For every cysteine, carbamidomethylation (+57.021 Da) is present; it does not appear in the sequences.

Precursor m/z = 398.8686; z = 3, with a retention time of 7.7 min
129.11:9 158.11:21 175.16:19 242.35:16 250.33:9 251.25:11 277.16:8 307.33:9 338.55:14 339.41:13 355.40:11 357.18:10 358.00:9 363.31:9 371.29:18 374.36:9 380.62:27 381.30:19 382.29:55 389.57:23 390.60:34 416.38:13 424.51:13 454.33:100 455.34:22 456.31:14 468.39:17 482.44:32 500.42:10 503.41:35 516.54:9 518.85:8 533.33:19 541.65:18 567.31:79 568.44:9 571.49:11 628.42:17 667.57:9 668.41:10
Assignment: IKEEQLM[Oxidation]CK, probability 0.99
PTMs: oxidation on M7; Calculated mass: 1193.5784 Da; Precursor mass error: +4.6 ppm; Measured neutral mass: 1193.584 Da; Stretches of unproven order: K2-E4, C8-K9
Peak annotations: 307.33: y2, 371.29: b3 or b6++, 454.33: y3, 455.34: y3 iso1, 500.42: b4, 541.65: y8++, 567.31: y4, 568.44: y4 iso1, 628.42: b5

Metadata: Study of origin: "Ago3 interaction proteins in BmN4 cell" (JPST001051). The biological material was derived from Bombyx mori. Recorded for this sample: strain: BmN4; material: cell lysate; extract: anti-Ago3 immunoprecipitate. Cleavage enzyme: trypsin. Measured on LTQ Orbitrap Velos (CID). MS2 resolution: low (0.5 m/z tolerance).